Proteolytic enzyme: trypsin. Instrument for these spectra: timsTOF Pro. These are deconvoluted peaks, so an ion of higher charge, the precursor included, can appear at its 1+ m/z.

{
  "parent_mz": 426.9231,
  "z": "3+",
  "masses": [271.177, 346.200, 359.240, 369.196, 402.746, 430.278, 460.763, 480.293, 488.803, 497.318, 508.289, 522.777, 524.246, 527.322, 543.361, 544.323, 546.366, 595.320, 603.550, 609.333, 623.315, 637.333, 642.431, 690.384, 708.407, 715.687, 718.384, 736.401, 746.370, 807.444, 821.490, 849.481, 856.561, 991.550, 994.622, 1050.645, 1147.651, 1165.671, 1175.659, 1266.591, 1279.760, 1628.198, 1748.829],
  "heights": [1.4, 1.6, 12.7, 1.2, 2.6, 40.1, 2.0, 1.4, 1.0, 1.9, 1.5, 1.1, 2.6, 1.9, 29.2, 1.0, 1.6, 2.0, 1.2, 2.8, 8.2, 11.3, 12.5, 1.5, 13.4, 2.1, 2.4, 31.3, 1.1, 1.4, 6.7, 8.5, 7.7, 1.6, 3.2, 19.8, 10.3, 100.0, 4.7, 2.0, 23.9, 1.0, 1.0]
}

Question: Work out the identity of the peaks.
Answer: [(359.240, "y3"), (430.278, "y4"), (543.361, "y5"), (642.431, "y6"), (856.561, "y7"), (497.318, "y8++"), (1050.645, "y9"), (1165.671, "y10"), (637.333, "b5"), (736.401, "b6"), (849.481, "b7"), (460.763, "b8++"), (991.550, "b9"), (271.177, "y2-NH3"), (488.803, "y8-NH3++"), (1147.651, "y10-H2O"), (718.384, "b6-H2O"), (609.333, "a5"), (708.407, "a6"), (821.490, "a7"), (508.289, "int(GHK(hib)V)"), (524.246, "int(DGHK(hib))")]

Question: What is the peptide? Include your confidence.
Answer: LDGHK(hib)VLAALR, 90%